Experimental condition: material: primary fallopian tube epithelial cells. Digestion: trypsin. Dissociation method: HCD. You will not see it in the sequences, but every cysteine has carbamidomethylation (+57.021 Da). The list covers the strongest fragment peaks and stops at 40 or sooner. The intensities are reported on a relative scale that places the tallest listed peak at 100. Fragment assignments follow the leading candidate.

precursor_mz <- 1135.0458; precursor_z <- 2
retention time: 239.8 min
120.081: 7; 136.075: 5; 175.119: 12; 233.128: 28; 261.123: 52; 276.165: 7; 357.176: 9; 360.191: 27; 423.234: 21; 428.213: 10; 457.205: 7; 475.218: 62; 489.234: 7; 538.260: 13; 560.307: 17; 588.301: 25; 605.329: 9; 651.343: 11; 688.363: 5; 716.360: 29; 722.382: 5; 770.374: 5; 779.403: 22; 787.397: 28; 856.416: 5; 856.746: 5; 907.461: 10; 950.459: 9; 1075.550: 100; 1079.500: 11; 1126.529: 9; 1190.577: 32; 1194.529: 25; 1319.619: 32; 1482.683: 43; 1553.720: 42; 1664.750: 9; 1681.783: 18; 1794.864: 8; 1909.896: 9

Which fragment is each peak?
120.081 [imm. F], 136.075 [imm. Y], 175.119 [y1], 233.128 [a2], 261.123 [b2], 276.165 [y2], 357.176 [internal DLQ], 360.191 [b3], 423.234 [y3], 428.213 [internal DLQA], 457.205 [b4-H2O], 475.218 [b4], 538.260 [y4], 560.307 [a5], 588.301 [b5], 651.343 [y5], 688.363 [a6], 716.360 [b6], 722.382 [y6], 770.374 [b7-NH3], 779.403 [y7], 787.397 [b7], 907.461 [y8], 950.459 [b8], 1075.550 [y10], 1079.500 [b9], 1126.529 [precursor-NH3 2+], 1190.577 [y11], 1194.529 [b10], 1319.619 [y12], 1482.683 [y13], 1553.720 [y14], 1664.750 [y15-NH3], 1681.783 [y15], 1794.864 [y16], 1909.896 [y17]

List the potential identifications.
PYVDLQAYEDPAQGALDFTR, confident